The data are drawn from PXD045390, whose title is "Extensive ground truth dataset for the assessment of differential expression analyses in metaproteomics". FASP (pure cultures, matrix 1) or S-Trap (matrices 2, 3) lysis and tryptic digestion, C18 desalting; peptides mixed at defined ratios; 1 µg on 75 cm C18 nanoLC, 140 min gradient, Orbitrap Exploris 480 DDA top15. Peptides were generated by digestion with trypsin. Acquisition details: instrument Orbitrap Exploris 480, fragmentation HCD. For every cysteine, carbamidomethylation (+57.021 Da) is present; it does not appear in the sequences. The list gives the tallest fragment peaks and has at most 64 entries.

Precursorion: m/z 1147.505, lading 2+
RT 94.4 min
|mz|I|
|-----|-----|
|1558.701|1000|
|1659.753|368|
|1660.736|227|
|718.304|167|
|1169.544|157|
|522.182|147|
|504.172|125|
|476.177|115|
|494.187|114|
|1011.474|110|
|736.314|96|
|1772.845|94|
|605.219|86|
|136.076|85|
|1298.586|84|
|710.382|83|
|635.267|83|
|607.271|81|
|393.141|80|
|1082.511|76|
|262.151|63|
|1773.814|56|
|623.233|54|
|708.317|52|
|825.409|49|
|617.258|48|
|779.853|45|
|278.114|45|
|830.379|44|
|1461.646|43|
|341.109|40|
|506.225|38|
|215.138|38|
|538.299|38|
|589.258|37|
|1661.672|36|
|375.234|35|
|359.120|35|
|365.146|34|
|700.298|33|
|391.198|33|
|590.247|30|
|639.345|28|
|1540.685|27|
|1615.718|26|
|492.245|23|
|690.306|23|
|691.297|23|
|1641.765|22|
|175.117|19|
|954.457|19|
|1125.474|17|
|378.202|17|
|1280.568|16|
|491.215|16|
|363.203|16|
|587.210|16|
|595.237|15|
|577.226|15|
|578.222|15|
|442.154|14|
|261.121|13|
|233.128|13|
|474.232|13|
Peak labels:
175.117 → y_1
262.151 → y_2
375.234 → y_3
538.299 → y_4
639.345 → y_5
710.382 → y_6
825.409 → y_7
954.457 → y_8
1011.474 → y_9
1082.511 → y_10
1169.544 → y_11
1298.586 → y_12
1461.646 → y_13
1558.701 → y_14
779.853 → y_14++
1659.753 → y_15
830.379 → y_15++
1772.845 → y_16
359.120 → b_4
522.182 → b_5
635.267 → b_6
736.314 → b_7
1125.474 → b_10
1280.568 → y_12-H2O
1540.685 → y_14-H2O
341.109 → b_4-H2O
504.172 → b_5-H2O
617.258 → b_6-H2O
718.304 → b_7-H2O
494.187 → a_5
607.271 → a_6
708.317 → a_7
215.138 → int(IT)
233.128 → int(PY-CO)
261.121 → int(PY)
278.114 → int(GGY)
378.202 → int(YIT)
391.198 → int(GGYI)
393.141 → int(DGGY)
491.215 → int(TPYE)
136.076 → immonium Y
Ranked matches:
1) EDGGYITPYESAGEDATYISR (0.99)
Mods: none; Chemical formula: C99H144N24O39; Theoretical neutral mass: 2293.0023 Da; Cleavages seen: 17 of 20; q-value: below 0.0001; Stretches of unproven order: E1-G4